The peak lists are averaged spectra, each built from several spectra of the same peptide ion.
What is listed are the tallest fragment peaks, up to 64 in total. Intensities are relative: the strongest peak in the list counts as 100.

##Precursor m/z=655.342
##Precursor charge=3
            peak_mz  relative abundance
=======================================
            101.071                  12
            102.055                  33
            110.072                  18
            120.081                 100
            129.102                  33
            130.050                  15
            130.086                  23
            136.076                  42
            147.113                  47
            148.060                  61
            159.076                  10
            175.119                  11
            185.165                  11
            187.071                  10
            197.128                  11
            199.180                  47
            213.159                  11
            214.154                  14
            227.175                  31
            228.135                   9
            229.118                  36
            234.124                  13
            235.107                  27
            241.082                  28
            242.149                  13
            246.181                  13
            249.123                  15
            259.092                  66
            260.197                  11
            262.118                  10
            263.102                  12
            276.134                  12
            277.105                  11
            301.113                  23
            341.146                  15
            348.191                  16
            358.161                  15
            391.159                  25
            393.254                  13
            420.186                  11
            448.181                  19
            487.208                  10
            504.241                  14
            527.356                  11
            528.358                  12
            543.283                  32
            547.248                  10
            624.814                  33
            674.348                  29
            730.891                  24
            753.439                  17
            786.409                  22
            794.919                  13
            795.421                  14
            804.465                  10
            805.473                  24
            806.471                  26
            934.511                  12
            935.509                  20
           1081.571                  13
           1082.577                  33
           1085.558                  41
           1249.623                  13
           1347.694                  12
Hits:
#1 LN[Deamidated]FQIVYPNDRDDLLK (prob. 99%)
Chemical formula: C89H138N22O28
Backbone bonds with an ion: 8 of 15
Protein: Inducible lysine decarboxylase (cadA, P0A9H3)
Protein positions: 29-44
Protein's organism: Escherichia coli
Residues whose order the peaks leave open: L1-N2, P8-L14
Explained peaks:
immonium F	120.081
y1	147.113
immonium Y	136.076
y9	1085.558
b2	229.118
y10++	624.814
y1-H2O	129.102
y9++	543.283
y11++	674.348
int. N[Deamidated]FQ	391.159
y12++	730.891
y1-NH3	130.086
y13-NH3++	786.409
a3	348.191
b4	504.241
y13++ isotope	795.421
y13++	794.919
y11	1347.694
immonium Q	101.071
y2	260.197

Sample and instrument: Source organism: Escherichia coli. Fragmented by HCD.